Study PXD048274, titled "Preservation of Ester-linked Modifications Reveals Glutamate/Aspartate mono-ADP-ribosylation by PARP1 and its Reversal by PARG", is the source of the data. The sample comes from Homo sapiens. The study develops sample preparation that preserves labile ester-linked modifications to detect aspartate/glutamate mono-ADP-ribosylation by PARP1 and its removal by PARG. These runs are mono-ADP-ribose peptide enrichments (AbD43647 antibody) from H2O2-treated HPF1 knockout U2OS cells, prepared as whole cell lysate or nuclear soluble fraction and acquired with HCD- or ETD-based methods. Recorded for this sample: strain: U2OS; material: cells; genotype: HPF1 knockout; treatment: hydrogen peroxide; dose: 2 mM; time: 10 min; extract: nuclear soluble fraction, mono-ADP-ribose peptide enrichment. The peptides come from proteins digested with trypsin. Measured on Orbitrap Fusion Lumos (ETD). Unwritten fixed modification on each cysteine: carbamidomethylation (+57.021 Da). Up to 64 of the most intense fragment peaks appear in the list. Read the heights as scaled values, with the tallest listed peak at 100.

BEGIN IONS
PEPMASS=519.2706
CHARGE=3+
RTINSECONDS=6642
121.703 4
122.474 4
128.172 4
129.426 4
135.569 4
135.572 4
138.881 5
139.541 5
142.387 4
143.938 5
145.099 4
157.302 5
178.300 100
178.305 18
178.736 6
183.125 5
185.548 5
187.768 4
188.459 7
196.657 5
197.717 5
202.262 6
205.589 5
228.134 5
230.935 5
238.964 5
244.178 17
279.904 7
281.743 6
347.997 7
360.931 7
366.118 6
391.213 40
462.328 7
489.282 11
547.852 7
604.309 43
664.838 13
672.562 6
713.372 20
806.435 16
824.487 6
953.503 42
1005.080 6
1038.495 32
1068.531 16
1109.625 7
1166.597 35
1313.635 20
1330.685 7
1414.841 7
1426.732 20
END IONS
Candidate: NLPFDFTWKM(ox)LK
Estimated confidence: firm
Mods: oxidation on M10
Chemical formula: C75H110N16O18S
Precursor error: -0.3 ppm
Intensity explained: 45%
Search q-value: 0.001
Protein: Heterogeneous nuclear ribonucleoprotein M (HNRNPM, P52272)
Protein's organism: Homo sapiens
Stretches of unproven order: L2-F4, T7-W8, L11-K12
Fragment ions: 244.18 -> z2; 391.21 -> z3; 489.28 -> c4; 604.31 -> c5; 713.37 -> z11^2; 806.44 -> z6; 953.50 -> z7; 1038.50 -> c8; 1068.53 -> z8; 1166.60 -> c9; 1313.64 -> c10